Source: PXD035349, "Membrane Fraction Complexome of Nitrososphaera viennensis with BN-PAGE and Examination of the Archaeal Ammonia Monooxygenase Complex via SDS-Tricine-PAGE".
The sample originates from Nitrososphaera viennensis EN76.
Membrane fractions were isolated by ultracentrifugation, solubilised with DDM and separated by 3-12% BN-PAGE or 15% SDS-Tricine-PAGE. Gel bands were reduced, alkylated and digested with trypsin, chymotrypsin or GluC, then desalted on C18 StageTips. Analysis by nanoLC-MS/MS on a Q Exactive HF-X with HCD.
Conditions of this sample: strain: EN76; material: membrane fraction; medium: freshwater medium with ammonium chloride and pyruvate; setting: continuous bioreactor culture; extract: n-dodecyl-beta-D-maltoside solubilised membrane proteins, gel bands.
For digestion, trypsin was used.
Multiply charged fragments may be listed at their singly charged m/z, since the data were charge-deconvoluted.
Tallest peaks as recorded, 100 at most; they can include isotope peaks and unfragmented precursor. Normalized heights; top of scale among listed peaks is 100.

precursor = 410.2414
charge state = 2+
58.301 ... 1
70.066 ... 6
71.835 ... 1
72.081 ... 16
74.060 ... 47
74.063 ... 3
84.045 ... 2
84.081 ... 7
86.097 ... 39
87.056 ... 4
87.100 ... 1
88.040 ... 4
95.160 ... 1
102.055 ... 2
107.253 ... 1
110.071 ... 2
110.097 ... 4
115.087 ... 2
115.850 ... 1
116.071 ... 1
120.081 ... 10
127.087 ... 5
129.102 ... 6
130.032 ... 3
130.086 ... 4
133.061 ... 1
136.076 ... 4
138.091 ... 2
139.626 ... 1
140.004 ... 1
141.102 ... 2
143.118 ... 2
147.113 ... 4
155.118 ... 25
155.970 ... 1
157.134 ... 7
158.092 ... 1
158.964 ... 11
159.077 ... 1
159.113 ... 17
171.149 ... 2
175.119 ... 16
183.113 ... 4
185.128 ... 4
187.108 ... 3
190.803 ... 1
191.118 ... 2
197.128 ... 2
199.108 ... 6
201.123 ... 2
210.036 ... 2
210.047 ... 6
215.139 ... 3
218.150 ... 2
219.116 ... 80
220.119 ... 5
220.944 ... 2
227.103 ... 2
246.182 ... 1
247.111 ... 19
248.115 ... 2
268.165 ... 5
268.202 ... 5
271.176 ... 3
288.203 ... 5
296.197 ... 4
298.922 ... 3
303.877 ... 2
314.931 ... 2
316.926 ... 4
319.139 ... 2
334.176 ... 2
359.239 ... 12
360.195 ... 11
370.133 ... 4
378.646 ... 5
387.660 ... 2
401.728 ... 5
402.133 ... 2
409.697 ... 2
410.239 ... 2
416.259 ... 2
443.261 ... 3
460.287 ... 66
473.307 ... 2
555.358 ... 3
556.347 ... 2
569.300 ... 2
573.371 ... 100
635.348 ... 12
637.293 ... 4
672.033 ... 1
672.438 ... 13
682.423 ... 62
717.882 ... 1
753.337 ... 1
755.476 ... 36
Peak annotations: imm(V) 72.081, imm(T) 74.060, imm(L/I) 86.097, imm(L/I)+i 87.100, internal-AL-CO 157.134, y1-NH3 158.092, y1 175.119, b2-CH4SO 183.113, internal-AL 185.128, internal-IT-H2O 197.128, internal-IT 215.139, a2 219.116, a2+i 220.119, b2 247.111, b2+i 248.115, y2-NH3 271.176, y2 288.203, b3-CH4SO 296.197, y3 359.239, b3 360.195, parent-NH3²⁺ 401.728, parent²⁺ 410.239, y4-NH3 443.261, y4 460.287, y5-H2O 555.358, y5-NH3 556.347, y5 573.371, y6 672.438
Call: M[Oxidation]VITALR
P(correct): 0.99
Elemental formula: C35H66N10O10S | Mass error: -0.2 ppm | Bonds covered: 6 of 6 | Protein: Putative chaperonin Hsp60/Cpn60/TCP-1 (NVIE_014730, A0A060HGG3) | Organism: Nitrososphaera viennensis